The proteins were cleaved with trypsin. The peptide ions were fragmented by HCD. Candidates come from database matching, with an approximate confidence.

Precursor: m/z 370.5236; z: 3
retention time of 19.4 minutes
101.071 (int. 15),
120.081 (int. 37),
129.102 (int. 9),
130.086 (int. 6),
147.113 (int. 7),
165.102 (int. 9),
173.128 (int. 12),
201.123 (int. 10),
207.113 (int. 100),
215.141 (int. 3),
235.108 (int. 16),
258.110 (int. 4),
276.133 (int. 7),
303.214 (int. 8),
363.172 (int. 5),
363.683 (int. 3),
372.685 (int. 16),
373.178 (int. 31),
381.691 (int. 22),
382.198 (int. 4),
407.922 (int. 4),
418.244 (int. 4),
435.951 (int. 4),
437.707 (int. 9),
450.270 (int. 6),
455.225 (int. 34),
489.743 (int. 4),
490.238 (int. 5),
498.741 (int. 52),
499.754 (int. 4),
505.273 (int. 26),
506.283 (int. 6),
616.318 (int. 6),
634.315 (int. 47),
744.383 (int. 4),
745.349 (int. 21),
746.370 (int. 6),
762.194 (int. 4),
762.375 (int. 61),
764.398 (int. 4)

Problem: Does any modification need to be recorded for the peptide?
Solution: No, there is none to report.

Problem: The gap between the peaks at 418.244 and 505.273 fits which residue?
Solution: Measured gap 87.029 versus residue mass 87.032: a match to serine (S).

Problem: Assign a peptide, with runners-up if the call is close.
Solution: LSFQESDRK, almost certain, 99%

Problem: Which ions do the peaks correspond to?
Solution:
| m/z | ion |
|---|---|
| 101.071 | imm Q |
| 120.081 | imm F |
| 129.102 | y(1)-H2O |
| 130.086 | y(1)-NH3 |
| 147.113 | y(1) |
| 173.128 | a(2) |
| 201.123 | b(2) |
| 207.113 | int SF-CO |
| 235.108 | int SF |
| 258.110 | int QE |
| 276.133 | int FQ |
| 303.214 | y(2) |
| 372.685 | y(6)-H2O^2 |
| 373.178 | y(6)-NH3^2 |
| 381.691 | y(6)^2 |
| 418.244 | y(3) |
| 455.225 | y(7)^2 |
| 498.741 | y(8)^2 |
| 505.273 | y(4) |
| 634.315 | y(5) |
| 745.349 | y(6)-NH3 |
| 762.375 | y(6) |

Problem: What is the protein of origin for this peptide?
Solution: Nuclear body protein SP140-like protein (SP140L, Q9H930), residues 152 to 160.

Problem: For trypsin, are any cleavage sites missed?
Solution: Missed cleavages: 1; C-terminal to R8.

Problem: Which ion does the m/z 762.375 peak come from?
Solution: The peak at m/z 762.375 is assigned to y(6), which represents the last 6 residues (QESDRK), charge 1+.

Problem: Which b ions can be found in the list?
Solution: b2.